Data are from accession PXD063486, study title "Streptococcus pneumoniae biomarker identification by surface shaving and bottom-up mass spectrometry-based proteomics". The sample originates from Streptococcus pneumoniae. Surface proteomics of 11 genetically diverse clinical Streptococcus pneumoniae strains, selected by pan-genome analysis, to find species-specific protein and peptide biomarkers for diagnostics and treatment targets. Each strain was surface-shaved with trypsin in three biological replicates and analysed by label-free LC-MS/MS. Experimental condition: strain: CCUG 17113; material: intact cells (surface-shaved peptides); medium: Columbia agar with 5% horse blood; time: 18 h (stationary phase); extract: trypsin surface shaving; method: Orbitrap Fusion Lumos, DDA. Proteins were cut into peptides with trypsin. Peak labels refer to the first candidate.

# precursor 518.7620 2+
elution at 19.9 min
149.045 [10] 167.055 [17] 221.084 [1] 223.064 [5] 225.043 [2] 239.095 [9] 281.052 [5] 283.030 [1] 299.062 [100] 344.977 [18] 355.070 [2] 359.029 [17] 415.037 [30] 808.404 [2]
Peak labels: {"y8": 808.40}
Peptide call: EVASSSEVTK
Conf.: tentative